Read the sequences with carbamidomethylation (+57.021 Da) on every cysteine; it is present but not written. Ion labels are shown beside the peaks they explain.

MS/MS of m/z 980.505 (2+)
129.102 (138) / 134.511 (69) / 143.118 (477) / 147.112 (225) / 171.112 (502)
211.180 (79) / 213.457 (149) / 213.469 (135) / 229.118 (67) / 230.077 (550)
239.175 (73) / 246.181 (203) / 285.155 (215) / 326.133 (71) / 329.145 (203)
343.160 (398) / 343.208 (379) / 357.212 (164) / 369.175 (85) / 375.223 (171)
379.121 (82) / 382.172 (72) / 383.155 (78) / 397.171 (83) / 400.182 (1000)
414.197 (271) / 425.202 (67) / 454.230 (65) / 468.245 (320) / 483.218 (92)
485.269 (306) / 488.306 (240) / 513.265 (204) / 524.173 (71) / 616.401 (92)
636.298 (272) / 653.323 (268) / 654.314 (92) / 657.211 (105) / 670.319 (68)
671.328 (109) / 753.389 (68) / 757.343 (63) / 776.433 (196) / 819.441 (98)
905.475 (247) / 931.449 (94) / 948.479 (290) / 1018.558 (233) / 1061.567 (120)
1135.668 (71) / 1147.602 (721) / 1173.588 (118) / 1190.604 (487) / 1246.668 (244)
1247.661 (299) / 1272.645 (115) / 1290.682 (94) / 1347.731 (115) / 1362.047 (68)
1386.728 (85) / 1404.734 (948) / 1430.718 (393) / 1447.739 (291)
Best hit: none found
Observed mass: 1958.995 Da

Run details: In terms of species, the sample is from Mus musculus. Sample conditions: genotype: PABPN1 knockdown (shRNA); extract: acetyl-lysine peptide enrichment. The enzyme used for digestion was trypsin. Spectra were acquired on Q Exactive.